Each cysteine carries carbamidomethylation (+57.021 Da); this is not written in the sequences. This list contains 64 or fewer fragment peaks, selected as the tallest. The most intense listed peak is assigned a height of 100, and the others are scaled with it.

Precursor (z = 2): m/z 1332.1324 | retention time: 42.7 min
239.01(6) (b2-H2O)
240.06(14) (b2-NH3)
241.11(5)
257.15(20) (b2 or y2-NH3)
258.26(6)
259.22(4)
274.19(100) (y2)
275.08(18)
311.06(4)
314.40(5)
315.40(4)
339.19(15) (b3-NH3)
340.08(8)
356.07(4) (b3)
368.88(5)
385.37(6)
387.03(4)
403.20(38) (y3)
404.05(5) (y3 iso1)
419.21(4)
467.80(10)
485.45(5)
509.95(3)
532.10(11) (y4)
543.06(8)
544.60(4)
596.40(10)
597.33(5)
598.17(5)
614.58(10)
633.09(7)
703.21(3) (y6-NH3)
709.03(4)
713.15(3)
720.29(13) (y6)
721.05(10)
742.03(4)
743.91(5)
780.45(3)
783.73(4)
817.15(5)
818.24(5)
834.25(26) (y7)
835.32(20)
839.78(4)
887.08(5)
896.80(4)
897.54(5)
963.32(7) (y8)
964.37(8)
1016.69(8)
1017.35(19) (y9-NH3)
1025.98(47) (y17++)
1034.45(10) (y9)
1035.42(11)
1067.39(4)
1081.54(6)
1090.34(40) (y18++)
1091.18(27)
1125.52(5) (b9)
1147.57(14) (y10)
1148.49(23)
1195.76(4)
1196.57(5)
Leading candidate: QQVEEQINRFDELAENSTEEVR
Reliability: very strong
PTMs: none
Elemental formula: C110H175N33O44
Mass error: +1.2 ppm
Bond coverage: 12 of 21
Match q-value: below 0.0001
Organism: Bacillus subtilis
Stretches of unproven order: Q1-V3, Q6-R9, F10-E12, S17-T18, V21-R22

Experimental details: Sampled organism(s): Bacillus subtilis subsp. subtilis NCIB 3610 = ATCC 6051 = DSM 10. Proteins were subjected to digestion with trypsin. Fragmentation technique: HCD. MS2 resolution: low (0.5 m/z tolerance).